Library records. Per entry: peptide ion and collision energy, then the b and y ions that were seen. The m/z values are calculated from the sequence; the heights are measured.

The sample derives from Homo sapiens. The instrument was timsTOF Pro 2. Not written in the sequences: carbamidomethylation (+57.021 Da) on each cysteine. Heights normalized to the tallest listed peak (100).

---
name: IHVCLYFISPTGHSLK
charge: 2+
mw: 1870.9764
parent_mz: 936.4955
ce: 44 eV
mzs: [1525.762,1249.658,939.526,826.442,786.397,623.333,484.288,350.219]
intensities: [20,15,42,100,31,62,28,35]
ann: ["b13","y11","y9","y8","b6","b5","y4","b3"]

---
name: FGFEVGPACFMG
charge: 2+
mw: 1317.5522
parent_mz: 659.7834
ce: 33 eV
mzs: [965.419,805.388,739.290,682.269,637.298,580.277,481.208,352.166,207.080,205.097]
intensities: [10,31,37,45,34,21,20,22,100,10]
ann: ["b9","b8","y7","y6","b6","b5","b4","b3","y2","b2"]

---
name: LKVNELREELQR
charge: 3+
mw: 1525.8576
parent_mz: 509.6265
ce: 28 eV
mzs: [707.394,643.347,612.851,593.812,584.340,556.309,545.304,536.791,472.270,427.266,416.262,242.186]
intensities: [24,100,2,30,6,6,5,9,40,11,6,3]
ann: ["y11²⁺","y10²⁺","b10²⁺","y9²⁺","b5","b9²⁺","y4","y8²⁺","y7²⁺","b7²⁺","y3","b2"]